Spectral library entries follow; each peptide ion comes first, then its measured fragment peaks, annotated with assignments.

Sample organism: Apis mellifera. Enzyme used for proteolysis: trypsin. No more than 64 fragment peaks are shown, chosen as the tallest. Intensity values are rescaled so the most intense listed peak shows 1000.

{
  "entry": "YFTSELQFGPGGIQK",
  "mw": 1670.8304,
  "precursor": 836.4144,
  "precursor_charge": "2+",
  "mz": [84.078,86.097,102.057,120.081,130.086,136.077,147.113,171.075,189.086,203.061,217.084,225.119,228.096,242.150,249.124,257.167,258.148,275.167,283.146,284.144,300.120,301.119,311.137,312.151,318.135,325.191,354.215,362.128,367.168,379.205,380.154,382.208,389.212,394.175,412.187,445.285,453.234,481.199,482.193,502.297,527.237,529.274,541.255,576.263,581.342,592.233,599.350,601.300,610.256,656.371,657.354,663.364,706.349,803.438,827.417,913.490,914.470,915.460,931.503,1044.588,1173.637,1243.631,1260.667,1361.695],
  "intensity": [107,72,72,389,89,591,133,168,142,55,104,61,64,165,116,160,260,192,1000,76,175,53,535,72,114,67,109,78,54,51,110,58,53,76,155,121,56,103,54,78,83,52,71,54,57,77,439,61,153,943,188,61,54,616,53,66,212,82,182,286,72,72,205,172],
  "annotation": ["K-NH3 immonium","L/I immonium","E immonium","F immonium","y1-NH3","Y immonium","y1","internal TS-H2O","internal TS","","internal SE","","","internal LQ","internal FT","","y2-NH3","y2","a2","a2 M+1","","","b2","","","internal PGGI","","","","","","","internal LQF","b3-H2O","b3","y4","","b4-H2O","","y5","","","","","","","y6","","b5-H2O","y7","","","","y8","p-H2O++","","y9-NH3","y9-NH3 M+1","y9","y10","y11","y12-NH3","y12","y13"]
}
Match probability: 0.90

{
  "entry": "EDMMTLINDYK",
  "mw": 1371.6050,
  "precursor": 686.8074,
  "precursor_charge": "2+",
  "mz": [70.066,72.081,84.084,86.097,93.075,101.072,104.053,111.067,130.086,136.076,143.123,147.112,155.104,158.087,181.062,183.126,189.062,201.121,209.098,212.073,215.137,217.080,227.147,245.076,260.194,264.099,273.121,292.158,294.141,310.176,343.162,358.150,361.194,364.131,366.207,376.114,388.701,402.245,441.200,453.290,454.215,456.281,465.712,466.187,486.232,490.250,539.251,569.293,572.172,575.262,614.761,652.339,653.327,661.877,690.248,763.441,765.385,766.438,776.380,781.412,866.480,887.551,997.477,1001.543],
  "intensity": [354,477,186,1000,131,181,502,181,401,240,190,578,122,148,173,232,143,519,219,203,316,312,776,835,118,426,219,456,350,586,211,262,181,156,122,203,160,127,156,122,152,186,131,207,203,122,583,274,380,152,236,160,240,249,194,139,422,122,122,177,692,131,321,245],
  "annotation": ["","","","L/I immonium","","","M immonium","","y1-NH3","Y immonium","","y1","","","","","","","","","","a2","","b2","","","","","","y2","internal IND","","","internal MMT","","b3","","","","","","","","","","y8-H2O++","y4","","","","","y5","","","","","y6","","","","y7","","y8",""]
}
Match probability: 0.99